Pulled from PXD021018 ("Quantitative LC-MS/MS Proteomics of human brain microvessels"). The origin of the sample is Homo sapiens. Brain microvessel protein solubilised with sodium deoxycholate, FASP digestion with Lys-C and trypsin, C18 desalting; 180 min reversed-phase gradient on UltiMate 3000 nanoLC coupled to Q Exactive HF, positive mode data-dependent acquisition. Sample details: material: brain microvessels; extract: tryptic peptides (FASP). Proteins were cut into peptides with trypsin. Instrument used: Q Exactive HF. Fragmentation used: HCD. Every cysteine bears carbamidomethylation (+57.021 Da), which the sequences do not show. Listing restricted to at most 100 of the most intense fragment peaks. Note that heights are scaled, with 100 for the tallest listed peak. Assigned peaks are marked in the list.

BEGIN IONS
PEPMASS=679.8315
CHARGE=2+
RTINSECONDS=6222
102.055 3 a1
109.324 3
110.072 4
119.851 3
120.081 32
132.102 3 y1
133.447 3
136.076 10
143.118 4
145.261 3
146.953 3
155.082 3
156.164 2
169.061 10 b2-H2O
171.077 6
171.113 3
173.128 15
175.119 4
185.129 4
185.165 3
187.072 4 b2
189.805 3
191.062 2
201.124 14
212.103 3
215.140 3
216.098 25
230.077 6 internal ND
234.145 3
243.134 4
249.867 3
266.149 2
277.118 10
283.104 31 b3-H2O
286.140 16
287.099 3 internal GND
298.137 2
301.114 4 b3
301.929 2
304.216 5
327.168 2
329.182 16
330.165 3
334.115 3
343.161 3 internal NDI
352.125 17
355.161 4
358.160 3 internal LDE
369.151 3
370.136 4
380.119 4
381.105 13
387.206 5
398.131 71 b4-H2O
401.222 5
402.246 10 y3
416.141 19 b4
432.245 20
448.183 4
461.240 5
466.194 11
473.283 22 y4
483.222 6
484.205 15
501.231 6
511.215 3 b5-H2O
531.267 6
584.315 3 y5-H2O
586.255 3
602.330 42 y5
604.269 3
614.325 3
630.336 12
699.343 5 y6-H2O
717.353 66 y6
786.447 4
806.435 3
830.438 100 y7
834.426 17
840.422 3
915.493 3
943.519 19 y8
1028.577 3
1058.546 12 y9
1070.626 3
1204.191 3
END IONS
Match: EGNDILDEANRL [high]
Chemical formula: C55H91N17O23
Share of listed intensity explained: 51%
Source protein: Laminin subunit alpha-2 (LAMA2, P24043)
Species: Homo sapiens
Observed mass: 1357.648 Da
Order taken from the database: E1-G2, N10-R11